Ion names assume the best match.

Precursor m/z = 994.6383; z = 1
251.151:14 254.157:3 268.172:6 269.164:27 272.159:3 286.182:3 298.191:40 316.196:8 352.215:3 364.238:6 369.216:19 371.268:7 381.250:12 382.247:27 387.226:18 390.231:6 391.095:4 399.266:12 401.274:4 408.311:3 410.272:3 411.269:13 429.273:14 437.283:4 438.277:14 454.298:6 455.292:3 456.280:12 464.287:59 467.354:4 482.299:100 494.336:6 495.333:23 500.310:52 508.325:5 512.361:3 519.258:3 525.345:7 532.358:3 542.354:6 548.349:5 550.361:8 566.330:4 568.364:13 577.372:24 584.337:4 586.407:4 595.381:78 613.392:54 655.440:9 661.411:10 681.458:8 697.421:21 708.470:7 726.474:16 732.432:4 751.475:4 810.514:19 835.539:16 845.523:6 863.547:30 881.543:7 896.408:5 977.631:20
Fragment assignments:
| m/z | ion |
|---|---|
| 482.299 | b5-H2O |
| 595.381 | b6-H2O |
| 613.392 | b6 |
| 500.310 | b5 |
| 863.547 | b8 |
| 269.164 | y2 |
| 382.247 | y3 |
| 495.333 | y4 |
| 697.421 | y6 |
| 977.631 | parent-NH3 |
| 810.514 | y7 |
| 726.474 | b7 |
| 835.539 | a8 |
| 429.273 | internal LITT |
| 251.151 | y2-H2O |
| 399.266 | b4 |
| 381.250 | b4-H2O |
| 708.470 | b7-H2O |
| 371.268 | a4 |
| 845.523 | b8-H2O |
| 364.238 | y3-H2O |
Peptide call: ALITTILHL (0.80); AILTTLIHL (0.20)
Mass alone cannot separate the I and L versions.

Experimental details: Organism(s): Homo sapiens. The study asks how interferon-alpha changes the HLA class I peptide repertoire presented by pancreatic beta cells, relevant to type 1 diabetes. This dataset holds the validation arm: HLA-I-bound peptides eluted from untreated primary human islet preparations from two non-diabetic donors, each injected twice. Sample details: material: pancreatic islets; clinical group: non-diabetic donor; treatment: none (untreated); extract: HLA class I-bound peptides (W6/32 immunoprecipitation). Protease digestion: not performed. Acquisition instrument: timsTOF SCP.